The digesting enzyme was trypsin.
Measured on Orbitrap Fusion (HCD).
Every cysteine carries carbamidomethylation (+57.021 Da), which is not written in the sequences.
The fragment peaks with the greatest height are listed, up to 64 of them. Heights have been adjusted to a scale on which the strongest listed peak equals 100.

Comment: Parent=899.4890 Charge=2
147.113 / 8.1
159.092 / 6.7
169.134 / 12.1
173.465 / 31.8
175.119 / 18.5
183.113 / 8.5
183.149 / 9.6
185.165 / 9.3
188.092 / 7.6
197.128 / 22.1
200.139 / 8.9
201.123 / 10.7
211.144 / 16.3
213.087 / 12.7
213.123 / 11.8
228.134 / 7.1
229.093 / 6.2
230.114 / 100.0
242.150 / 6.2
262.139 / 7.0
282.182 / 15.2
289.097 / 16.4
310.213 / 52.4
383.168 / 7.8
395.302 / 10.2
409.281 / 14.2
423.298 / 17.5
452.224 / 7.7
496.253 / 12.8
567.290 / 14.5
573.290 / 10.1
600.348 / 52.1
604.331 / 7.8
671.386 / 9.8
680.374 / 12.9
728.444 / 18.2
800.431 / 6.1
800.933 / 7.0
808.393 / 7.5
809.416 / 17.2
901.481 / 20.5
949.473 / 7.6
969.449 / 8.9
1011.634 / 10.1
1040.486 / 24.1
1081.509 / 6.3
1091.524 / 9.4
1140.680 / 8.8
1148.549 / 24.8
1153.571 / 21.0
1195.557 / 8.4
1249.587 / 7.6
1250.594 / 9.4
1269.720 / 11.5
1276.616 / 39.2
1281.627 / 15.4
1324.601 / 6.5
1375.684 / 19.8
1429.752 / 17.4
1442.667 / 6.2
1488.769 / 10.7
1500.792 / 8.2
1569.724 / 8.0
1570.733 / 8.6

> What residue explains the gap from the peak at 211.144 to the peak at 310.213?
They sit 99.069 apart, and that matches valine (V) (residue mass 99.068).

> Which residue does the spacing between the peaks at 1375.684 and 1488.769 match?
A gap of 113.085 fits leucine or isoleucine (L/I), residue mass 113.084.

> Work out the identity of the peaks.
147.11 [y1]; 262.14 [y2]; 604.33 [y5]; 1148.55 [y11]; 1276.62 [y13]; 1375.68 [y14]; 1488.77 [y15]; 211.14 [b2]; 310.21 [b3]; 423.30 [b4]; 183.15 [a2]; 395.30 [a4]; 228.13 [int(VGA)]; 409.28 [int(PVIV)]

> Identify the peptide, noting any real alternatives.
IPVIVGAGSNNTATQLDK [confident, 99%]
Probably co-isolated: VTVACEELGIKPGTIGR [z=2] - 175.12 [y1]; 201.12 [b2]; 600.35 [y6]; 728.44 [y7]; 1011.63 [y10]; 1140.68 [y11]; 1269.72 [y12]; 1429.75 [y13]; 1500.79 [y14]